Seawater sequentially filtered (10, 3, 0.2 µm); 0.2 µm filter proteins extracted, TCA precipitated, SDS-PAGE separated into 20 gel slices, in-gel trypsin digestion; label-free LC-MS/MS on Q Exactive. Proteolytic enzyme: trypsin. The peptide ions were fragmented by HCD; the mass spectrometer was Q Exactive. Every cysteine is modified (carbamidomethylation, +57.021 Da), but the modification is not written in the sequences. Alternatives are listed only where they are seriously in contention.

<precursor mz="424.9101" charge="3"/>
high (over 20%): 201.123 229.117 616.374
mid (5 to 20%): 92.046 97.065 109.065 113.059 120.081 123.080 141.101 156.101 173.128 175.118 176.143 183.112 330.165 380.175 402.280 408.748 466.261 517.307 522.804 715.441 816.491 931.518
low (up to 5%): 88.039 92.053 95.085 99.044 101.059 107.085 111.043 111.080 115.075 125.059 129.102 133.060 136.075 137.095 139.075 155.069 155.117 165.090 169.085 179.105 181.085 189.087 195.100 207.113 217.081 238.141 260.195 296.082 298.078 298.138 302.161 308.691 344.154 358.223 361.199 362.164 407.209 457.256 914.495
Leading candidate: DIIDTVVDKVR
Confidence: confident, 99%
PTMs: none | Chemical formula: C55H97N15O19 | Calculated monoisotopic mass: 1271.7085 Da | Error: -0.0 ppm | Backbone bonds with an ion: 8 of 10 | Measured neutral mass: 1271.708 Da | Order taken from the database: D1-I2, K9-V10
Annotated peaks:
  88.04 a1
  175.12 y1
  189.09 int DT-CO
  201.12 a2
  217.08 int DT
  229.12 b2
  308.69 y5++
  330.17 int IDT
  358.22 y6++
  402.28 y3
  408.75 y7++
  457.26 y8-H2O++
  466.26 y8++
  517.31 y4
  522.80 y9++
  616.37 y5
  715.44 y6
  816.49 y7
  914.50 y8-NH3
  931.52 y8